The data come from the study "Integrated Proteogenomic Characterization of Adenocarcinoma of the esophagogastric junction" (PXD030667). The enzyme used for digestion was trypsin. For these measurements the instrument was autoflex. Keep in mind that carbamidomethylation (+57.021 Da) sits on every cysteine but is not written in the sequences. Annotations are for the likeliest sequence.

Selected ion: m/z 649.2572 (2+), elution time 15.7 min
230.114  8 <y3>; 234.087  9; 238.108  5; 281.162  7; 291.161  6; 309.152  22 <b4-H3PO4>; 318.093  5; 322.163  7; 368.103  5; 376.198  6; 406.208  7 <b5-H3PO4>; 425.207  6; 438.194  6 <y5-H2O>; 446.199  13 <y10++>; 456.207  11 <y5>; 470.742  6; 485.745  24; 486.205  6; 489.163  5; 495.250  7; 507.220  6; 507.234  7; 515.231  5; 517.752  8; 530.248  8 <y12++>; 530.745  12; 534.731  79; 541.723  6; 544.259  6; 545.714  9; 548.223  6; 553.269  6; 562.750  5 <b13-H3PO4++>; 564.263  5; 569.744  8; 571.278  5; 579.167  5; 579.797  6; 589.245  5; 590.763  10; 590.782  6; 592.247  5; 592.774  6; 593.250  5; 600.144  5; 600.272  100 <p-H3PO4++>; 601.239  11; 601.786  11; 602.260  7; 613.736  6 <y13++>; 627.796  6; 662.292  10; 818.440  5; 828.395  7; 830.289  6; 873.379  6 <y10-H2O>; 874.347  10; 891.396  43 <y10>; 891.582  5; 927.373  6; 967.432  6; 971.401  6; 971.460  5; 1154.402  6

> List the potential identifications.
AS[Phospho]PAPGSGHPEGPG, probability 99%

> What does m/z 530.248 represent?
m/z 530.248 is identified as y12++, representing the last 12 residues (PAPGSGHPEGPG), charge 2+.